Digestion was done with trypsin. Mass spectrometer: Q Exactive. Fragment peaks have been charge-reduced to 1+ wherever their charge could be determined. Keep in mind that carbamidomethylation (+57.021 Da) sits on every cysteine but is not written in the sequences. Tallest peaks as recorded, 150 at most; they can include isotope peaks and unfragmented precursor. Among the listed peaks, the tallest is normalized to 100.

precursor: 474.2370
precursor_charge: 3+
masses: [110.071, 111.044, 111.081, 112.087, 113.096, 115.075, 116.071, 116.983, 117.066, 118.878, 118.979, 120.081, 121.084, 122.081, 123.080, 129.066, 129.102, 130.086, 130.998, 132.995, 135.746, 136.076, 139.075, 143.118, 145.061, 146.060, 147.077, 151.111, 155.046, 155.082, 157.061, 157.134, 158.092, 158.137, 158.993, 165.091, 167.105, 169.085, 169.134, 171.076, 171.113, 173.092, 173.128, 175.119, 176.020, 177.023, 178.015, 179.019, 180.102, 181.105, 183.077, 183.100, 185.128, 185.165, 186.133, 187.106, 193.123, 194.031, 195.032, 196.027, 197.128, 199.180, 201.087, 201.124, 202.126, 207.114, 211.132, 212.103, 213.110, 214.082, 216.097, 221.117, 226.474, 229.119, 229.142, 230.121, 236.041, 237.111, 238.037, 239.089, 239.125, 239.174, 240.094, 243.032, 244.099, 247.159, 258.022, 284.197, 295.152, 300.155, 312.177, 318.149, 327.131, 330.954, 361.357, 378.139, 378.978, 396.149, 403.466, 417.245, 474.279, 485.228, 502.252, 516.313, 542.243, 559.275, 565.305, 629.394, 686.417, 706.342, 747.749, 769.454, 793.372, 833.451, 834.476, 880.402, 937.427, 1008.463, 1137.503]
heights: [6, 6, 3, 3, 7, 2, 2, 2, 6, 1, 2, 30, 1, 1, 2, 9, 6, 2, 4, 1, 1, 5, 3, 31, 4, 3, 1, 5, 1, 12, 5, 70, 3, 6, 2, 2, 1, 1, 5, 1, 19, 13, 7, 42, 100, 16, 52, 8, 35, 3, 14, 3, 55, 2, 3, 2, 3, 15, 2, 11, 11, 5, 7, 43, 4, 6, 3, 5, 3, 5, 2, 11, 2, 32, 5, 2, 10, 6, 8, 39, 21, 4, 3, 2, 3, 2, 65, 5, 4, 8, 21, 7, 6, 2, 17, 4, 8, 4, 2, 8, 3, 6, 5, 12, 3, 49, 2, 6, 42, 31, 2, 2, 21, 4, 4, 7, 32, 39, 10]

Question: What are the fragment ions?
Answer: 175.119 y1 +R, 312.177 y2 +H, 502.252 y3 +W(kyn), 559.275 y4 +G, 706.342 y5 +F, 793.372 y6 +S, 880.402 y7 +S, 937.427 y8 +G, 1008.463 y9 +A, 1137.503 y10 +E, 185.128 b2 +LA, 284.197 b3 +V, 158.092 y1-NH3, 295.152 y2-NH3, 485.228 y3-NH3, 542.243 y4-NH3, 157.134 a2, 216.097 internal AGS, 300.155 internal AVE, 110.071 imm. H, 112.087 imm. R-NH3, 120.081 imm. F, 121.084 imm. F iso1, 158.137 a2 iso1, 186.133 b2 iso1

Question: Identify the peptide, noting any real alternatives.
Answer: LAVEAGSSFGW(kyn)HR
Confidence in the match: strong, 90%

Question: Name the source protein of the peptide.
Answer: Transketolase (Synpcc7942_0538, Q31QU9), residues 613 to 625.

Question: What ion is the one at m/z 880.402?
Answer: The peak at m/z 880.402 comes from y7, that is, the last 7 residues (SSFGWHR), charge 1+.

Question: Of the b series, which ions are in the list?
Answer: b2 and b3.

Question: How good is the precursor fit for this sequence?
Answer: By calculation the m/z is 474.2371, which means an error of -0.2 ppm.